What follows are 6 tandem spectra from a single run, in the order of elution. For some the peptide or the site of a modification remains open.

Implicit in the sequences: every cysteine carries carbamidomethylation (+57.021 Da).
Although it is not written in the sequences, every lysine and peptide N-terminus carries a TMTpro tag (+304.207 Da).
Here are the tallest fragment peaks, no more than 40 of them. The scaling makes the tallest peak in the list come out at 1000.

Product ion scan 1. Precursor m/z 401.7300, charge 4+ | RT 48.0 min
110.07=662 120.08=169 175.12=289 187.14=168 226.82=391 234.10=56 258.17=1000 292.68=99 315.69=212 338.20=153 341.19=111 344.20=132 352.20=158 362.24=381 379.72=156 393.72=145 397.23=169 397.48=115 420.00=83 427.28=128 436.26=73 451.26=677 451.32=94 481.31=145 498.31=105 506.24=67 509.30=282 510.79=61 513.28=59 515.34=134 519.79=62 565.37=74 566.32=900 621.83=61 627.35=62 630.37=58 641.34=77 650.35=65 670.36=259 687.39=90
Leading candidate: GFGHTLGN[Deamidated]ALRR - 99%
Formula: C64[13C]7H115N21[15N]2O19
Precursor error: -0.4 ppm
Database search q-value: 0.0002
Labelled peaks:
* 258.17 = y4++
* 566.32 = b3
* 451.26 = y8++
* 110.07 = immonium H
* 362.24 = b1
* 175.12 = y1
* 509.30 = b2
* 670.36 = y6-NH3
* 315.69 = y5++
* 397.23 = precursor-H2O++++
* 120.08 = immonium F
* 352.20 = b4++
* 481.31 = a2
* 393.72 = b5-H2O++
* 515.34 = y4
* 344.20 = y6++
* 427.28 = y3-NH3
* 397.48 = precursor-H2O++++ isotope
* 498.31 = y4-NH3
* 687.39 = y6
* 519.79 = y9++
* 621.83 = y11++
* 510.79 = y9-H2O++
* 630.37 = y5

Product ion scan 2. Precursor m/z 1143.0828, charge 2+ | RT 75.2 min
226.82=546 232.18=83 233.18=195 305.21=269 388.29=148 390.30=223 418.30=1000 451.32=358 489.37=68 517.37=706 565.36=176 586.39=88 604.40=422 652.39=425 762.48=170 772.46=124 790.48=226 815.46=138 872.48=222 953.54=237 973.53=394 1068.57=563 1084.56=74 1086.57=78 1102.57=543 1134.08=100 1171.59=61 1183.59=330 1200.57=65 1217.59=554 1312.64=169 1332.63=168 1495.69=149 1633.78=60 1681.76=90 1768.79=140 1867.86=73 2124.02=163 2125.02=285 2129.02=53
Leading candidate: LVSWYDN[Deamidated]ETGYSNK - 99%
Formula: C91[13C]14H155N19[15N]4O33
Precursor error: +0.1 ppm
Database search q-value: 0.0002
Labelled peaks:
* 418.30 = b1
* 517.37 = b2
* 1068.57 = b6
* 1217.59 = y8
* 1102.57 = y7
* 652.39 = y3
* 604.40 = b3
* 973.53 = y6
* 451.32 = y1
* 1183.59 = b7
* 305.21 = whole tag
* 953.54 = b5
* 790.48 = b4
* 390.30 = a1
* 872.48 = y5
* 565.36 = y2
* 762.48 = a4
* 1312.64 = b8
* 1332.63 = y9
* 1495.69 = y10
* 1768.79 = y12
* 815.46 = y4
* 772.46 = b4-H2O
* 1134.08 = precursor-H2O++
* 1681.76 = y11
* 586.39 = b3-H2O
* 1084.56 = y7-H2O
* 1867.86 = y13
* 489.37 = a2
* 1200.57 = y8-NH3
* 1633.78 = b11

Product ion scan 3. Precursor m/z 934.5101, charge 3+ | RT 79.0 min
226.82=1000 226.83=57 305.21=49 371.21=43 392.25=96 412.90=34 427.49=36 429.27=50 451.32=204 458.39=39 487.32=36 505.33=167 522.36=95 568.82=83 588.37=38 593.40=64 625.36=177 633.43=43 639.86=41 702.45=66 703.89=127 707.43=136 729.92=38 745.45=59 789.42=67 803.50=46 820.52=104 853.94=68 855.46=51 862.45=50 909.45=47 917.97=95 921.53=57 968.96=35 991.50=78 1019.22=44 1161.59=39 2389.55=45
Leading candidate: LGEHNID[Dehydrated]VLEGNEQFINAAK - 60%; LGEHNIDVLE[Dehydrated]GNEQFINAAK - 25%
These differ only in where the modification sits.
Protein: Trypsin (P00761)
Labelled peaks (best match):
* 451.32 = y1
* 505.33 = y2-NH3
* 707.43 = y4
* 703.89 = b10++
* 820.52 = y5
* 917.97 = b14++
* 522.36 = y2
* 991.50 = b15++
* 853.94 = b13++
* 789.42 = b12++
* 593.40 = y3
* 855.46 = b5
* 305.21 = whole tag
* 909.45 = b14-NH3++
* 803.50 = y5-NH3
* 371.21 = b4++

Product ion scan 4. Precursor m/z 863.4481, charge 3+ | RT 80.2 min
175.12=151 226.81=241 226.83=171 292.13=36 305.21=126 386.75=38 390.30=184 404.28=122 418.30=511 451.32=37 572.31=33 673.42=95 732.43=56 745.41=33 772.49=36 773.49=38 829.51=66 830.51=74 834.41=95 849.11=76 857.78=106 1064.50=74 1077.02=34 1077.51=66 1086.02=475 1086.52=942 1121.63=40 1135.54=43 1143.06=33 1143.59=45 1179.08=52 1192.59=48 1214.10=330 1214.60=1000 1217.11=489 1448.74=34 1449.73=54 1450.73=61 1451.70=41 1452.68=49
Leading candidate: not identified

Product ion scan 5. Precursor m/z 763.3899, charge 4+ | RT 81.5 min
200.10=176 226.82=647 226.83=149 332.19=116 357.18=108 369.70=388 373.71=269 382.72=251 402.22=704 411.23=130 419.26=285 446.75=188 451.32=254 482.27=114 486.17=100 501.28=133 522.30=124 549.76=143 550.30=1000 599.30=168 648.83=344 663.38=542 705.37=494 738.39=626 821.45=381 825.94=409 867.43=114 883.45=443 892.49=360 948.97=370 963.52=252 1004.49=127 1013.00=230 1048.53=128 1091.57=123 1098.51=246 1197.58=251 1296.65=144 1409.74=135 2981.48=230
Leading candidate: NMITGAAQMDGAILVVAATDGPM[Oxidation]PQTR at M+1 - 70%; NMITGAAQM[Oxidation]DGAILVVAATDGPMPQTR at M+1 - 20%
These differ only in where the modification sits.
Labelled peaks (best match):
* 550.30 = b2
* 738.39 = y7-CH4SO
* 663.38 = b3
* 821.45 = b5
* 892.49 = b6
* 419.26 = b1
* 963.52 = b7
* 200.10 = GAA internal
* 501.28 = y4
* 522.30 = a2
* 1091.57 = b8
* 357.18 = DGAI internal

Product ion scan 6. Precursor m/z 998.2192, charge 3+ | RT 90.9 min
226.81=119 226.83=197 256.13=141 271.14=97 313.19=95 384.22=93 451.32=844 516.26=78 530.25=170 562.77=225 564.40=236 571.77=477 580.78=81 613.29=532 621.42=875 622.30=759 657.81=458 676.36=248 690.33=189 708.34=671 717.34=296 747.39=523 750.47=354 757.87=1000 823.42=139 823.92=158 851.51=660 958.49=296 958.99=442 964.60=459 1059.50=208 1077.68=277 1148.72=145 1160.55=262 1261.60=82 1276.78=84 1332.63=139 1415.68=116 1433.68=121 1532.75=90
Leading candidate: ANDAAGD[Dehydrated]GTTTATVLAQAIITEGLK - 45%; ANDAAGDGT[Dehydrated]TTATVLAQAIITEGLK - 40%
These differ only in where the modification sits.
Labelled peaks (best match):
* 621.42 = y3
* 451.32 = y1
* 851.51 = y5
* 747.39 = b5
* 964.60 = y6
* 750.47 = y4
* 1077.68 = y7
* 1160.55 = b10
* 676.36 = b4
* 564.40 = y2
* 1059.50 = b9
* 1148.72 = y8
* 1332.63 = b12
* 1433.68 = b13
* 1415.68 = b13-H2O
* 271.14 = AQA internal
* 313.19 = LAQ internal
* 384.22 = LAQA internal
* 1532.75 = b14
* 1276.78 = y9
* 1261.60 = b11

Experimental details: Proteins were digested with trypsin. Spectra from Orbitrap Fusion Lumos.